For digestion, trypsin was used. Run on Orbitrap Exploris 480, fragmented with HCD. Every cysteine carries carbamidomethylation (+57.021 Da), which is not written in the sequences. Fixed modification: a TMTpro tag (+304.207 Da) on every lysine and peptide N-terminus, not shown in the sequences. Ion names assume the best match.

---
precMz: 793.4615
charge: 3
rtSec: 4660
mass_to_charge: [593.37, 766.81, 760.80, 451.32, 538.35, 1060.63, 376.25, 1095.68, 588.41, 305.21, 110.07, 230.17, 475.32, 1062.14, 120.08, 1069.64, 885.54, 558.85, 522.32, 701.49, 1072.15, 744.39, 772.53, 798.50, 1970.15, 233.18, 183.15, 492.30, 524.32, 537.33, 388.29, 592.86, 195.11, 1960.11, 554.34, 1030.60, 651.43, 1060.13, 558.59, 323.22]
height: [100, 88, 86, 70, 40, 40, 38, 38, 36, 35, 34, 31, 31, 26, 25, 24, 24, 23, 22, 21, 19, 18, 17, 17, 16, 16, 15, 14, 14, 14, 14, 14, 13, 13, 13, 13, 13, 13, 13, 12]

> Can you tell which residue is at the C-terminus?
K (lysine).

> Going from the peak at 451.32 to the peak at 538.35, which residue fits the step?
Observed 87.03, residue mass 87.03, matched to serine (S).

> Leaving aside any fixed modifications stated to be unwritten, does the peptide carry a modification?
Yes. Present: phosphorylation on S9.

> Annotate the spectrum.
immonium F = 120.08; whole tag = 305.21; b1 = 376.25; y1 = 451.32; b2 = 475.32; y2 = 538.35; b8 2+ = 558.85; b3 = 588.41; b9-H3PO4 2+ = 593.37; y3 = 651.43; b4 = 701.49; precursor-H3PO4 3+ = 760.80; b5 = 772.53; y4 = 798.50; y5 = 885.54; y7 = 1095.68

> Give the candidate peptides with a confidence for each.
AVLIASTRS[Phospho]PISFLSK (0.95)